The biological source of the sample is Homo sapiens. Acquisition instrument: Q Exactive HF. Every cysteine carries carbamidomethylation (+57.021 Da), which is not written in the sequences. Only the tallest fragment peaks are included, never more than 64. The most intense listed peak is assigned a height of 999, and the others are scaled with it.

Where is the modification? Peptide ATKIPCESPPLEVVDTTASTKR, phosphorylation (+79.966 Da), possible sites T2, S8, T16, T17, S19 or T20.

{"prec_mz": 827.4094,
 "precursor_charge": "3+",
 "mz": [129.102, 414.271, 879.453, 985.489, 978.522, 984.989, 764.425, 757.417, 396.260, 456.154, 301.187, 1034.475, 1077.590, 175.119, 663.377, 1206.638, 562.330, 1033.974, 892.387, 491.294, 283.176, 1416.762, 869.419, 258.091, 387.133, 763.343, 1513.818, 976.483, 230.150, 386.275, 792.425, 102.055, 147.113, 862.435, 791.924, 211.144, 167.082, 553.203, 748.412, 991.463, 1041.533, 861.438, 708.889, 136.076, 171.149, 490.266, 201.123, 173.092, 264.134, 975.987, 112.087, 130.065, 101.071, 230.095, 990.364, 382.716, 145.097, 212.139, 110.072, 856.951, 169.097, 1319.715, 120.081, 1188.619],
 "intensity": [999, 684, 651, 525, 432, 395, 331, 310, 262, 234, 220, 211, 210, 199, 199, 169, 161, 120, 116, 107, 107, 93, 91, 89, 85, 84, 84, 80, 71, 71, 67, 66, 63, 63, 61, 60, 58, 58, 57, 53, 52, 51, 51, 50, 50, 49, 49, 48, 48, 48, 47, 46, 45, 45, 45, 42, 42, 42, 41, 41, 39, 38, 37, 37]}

Agreement with b3 at 301.187, b4 at 414.271 and y18++ at 1033.974 is found for S8 but not for T2. The observation of y7 at 764.425, y8 at 879.453 and y9 at 978.522 is consistent with S8 and inconsistent with T16. Ion(s) y7 at 764.425, y8 at 879.453 and y9 at 978.522: match for S8, no match for T17. Modification site S8, peptide ATKIPCES[+79.9663]PPLEVVDTTASTKR.

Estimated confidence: 99%
Fragment ions:
| m/z | ion |
|---|---|
| 175.119 | y1 |
| 491.294 | y4 |
| 562.330 | y5 |
| 663.377 | y6 |
| 764.425 | y7 |
| 382.716 | y7++ |
| 879.453 | y8 |
| 978.522 | y9 |
| 1077.590 | y10 |
| 1206.638 | y11 |
| 1319.715 | y12 |
| 1416.762 | y13 |
| 708.889 | y13++ |
| 1513.818 | y14 |
| 757.417 | y14++ |
| 1033.974 | y18++ |
| 173.092 | b2 |
| 301.187 | b3 |
| 414.271 | b4 |
| 861.438 | y8-H2O |
| 1188.619 | y11-H2O |
| 748.412 | y14-H2O++ |
| 791.924 | y15-H3PO4++ |
| 984.989 | y18-H3PO4++ |
| 1041.533 | y19-H3PO4++ |
| 283.176 | b3-H2O |
| 396.260 | b4-H2O |
| 869.419 | b8-H3PO4 |
| 145.097 | a2 |
| 386.275 | a4 |
| 211.144 | internal IP |
| 212.139 | internal TK-H2O |
| 230.095 | internal PC-CO |
| 230.150 | internal TK |
| 258.091 | internal PC |
| 387.133 | internal PCE |
| 102.055 | imm(E) |
| 112.087 | imm(R-NH3) |
| 792.425 | y15-H3PO4++ isotope |
| 985.489 | y18-H3PO4++ isotope |
| 1034.475 | y18++ isotope |